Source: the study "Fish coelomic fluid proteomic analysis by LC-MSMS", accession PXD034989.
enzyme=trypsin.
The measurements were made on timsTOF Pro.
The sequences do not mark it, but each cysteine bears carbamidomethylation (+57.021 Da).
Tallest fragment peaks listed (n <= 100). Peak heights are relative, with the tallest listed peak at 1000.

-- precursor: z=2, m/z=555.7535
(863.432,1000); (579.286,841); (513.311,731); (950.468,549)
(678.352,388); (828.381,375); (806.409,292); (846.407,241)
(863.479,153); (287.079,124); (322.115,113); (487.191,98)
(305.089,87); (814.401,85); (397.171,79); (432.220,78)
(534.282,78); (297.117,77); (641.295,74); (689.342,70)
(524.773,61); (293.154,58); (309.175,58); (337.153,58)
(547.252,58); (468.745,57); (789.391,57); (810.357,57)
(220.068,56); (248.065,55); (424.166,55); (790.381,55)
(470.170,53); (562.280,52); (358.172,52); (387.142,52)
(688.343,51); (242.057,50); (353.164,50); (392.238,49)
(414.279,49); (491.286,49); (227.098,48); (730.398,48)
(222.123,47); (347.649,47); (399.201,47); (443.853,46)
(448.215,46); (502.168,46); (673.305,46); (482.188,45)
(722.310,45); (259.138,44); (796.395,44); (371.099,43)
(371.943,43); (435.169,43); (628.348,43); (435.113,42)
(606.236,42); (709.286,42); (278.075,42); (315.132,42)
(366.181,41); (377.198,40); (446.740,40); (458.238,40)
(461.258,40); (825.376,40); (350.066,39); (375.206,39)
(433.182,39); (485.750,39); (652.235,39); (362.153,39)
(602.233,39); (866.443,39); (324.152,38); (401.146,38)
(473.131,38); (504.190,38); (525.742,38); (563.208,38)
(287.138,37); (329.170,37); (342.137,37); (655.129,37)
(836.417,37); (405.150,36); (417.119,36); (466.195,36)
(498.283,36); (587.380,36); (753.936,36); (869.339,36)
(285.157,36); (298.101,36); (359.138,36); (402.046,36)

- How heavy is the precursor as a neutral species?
  With 1.00728 as the proton mass, (m/z − 1.00728) × 2 = 1109.492 Da.

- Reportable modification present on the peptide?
  Modifications to report: none.

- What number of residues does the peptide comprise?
  Length: 9 residues.

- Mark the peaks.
  863.432 is y7, 579.286 is y4, 950.468 is y8, 678.352 is y5, 806.409 is y6, 846.407 is y7-NH3, 287.079 is b3-H2O, 305.089 is b3, 432.220 is y3, 789.391 is y6-NH3, 248.065 is b2, 285.157 is GQV internal

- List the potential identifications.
  CSGQVFQER, confident, 99%

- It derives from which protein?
  Mannan-binding lectin serine protease 2 (masp2, A0A6P6J693, Carassius auratus), residues 181 to 189; number of other genes with the same peptide: 2.

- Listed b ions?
  b2 and b3.

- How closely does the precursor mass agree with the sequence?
  Theoretical m/z 555.7535; mass error 0.0 ppm.